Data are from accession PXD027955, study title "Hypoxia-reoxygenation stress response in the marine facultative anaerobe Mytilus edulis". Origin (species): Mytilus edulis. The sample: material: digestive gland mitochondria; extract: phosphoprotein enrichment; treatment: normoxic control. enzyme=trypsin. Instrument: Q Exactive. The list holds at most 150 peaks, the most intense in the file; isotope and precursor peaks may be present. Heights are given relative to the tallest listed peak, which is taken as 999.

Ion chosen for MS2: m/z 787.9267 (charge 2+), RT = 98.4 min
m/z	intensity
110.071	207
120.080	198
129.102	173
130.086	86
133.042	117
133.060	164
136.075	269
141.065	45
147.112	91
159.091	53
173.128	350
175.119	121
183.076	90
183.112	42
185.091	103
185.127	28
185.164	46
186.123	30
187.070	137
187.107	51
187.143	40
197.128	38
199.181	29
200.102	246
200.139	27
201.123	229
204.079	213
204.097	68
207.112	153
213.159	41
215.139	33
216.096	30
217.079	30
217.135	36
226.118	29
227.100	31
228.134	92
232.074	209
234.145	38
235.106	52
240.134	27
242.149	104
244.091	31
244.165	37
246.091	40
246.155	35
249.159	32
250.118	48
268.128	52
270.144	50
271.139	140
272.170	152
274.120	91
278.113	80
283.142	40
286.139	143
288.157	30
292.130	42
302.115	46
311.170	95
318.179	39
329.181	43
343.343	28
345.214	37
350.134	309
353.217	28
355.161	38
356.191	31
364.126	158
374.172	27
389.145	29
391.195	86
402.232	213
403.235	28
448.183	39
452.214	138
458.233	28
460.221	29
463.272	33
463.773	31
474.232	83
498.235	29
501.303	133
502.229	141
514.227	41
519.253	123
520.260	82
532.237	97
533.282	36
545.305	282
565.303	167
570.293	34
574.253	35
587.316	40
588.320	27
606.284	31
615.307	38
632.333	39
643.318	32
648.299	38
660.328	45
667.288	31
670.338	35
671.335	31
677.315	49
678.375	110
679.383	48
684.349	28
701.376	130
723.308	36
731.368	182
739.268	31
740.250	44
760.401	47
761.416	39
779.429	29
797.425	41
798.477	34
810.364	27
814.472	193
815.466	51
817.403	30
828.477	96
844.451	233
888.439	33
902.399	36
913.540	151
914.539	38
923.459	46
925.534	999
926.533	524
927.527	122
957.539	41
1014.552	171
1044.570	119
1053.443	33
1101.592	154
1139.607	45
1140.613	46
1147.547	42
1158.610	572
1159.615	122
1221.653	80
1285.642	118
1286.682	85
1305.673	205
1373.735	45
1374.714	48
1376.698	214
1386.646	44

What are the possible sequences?
TTTLNMVIAEVGPTK (0.99)

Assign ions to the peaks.
* 147.11 = y1 +K
* 345.21 = y3 +PT
* 402.23 = y4 +G
* 501.30 = y5 +V
* 701.38 = y7 +AE
* 814.47 = y8 +I
* 913.54 = y9 +V
* 1044.57 = y10 +M
* 1158.61 = y11 +N
* 129.10 = y1-H2O
* 130.09 = y1-NH3
* 684.35 = y7-NH3
* 797.43 = y8-NH3
* 1140.61 = y11-H2O
* 678.38 = y13-NH3 2+
* 185.09 = b2-H2O
* 286.14 = b3-H2O
* 403.24 = y4 isotope
* 914.54 = y9 isotope
* 1159.62 = y11 isotope
Likely co-fragmented peptide: AQAFGSGLIADGLEAR/2 at m/z 788.41, with y1 175.12, b2 200.10, y2 246.16, b3 271.14, y5 545.31, y6 660.33, y7 731.37, y8 844.45, y10 1014.55, y13 1305.67